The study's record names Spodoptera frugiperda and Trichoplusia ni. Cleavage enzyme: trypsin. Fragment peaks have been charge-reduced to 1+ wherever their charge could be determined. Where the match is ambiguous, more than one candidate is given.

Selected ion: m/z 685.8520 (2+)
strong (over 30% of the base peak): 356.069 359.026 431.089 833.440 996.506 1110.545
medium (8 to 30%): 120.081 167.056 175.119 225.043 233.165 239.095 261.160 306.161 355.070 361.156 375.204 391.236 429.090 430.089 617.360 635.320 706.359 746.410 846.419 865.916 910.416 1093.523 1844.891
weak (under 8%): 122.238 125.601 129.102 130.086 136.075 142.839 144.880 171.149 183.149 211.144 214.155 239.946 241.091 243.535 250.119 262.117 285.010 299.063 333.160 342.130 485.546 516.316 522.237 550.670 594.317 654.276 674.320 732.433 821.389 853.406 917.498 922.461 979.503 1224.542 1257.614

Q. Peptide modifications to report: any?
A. Modifications to report: none.

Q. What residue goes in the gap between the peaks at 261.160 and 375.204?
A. Observed 114.044, residue mass 114.043, matched to asparagine (N).

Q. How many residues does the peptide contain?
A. 11 residues long.

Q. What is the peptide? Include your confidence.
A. {"LFNYSETEVLR": "99%"}

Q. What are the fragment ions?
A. 120.08 F immonium, 136.08 Y immonium, 175.12 y(1)+, 233.17 a(2)+, 261.16 b(2)+, 375.20 b(3)+, 516.32 y(4)+, 617.36 y(5)+, 746.41 y(6)+, 833.44 y(7)+, 996.51 y(8)+, 1093.52 y(9)-NH3+, 1110.55 y(9)+, 1257.61 y(10)+

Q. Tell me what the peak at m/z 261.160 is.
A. The m/z 261.160 peak is b(2)+, meaning the first 2 residues (LF), charge 1+.

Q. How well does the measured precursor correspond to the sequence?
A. Calculation gives m/z 685.8512, hence an error of +1.2 ppm.

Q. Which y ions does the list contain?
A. y1, y4, y5, y6, y7, y8, y9 and y10.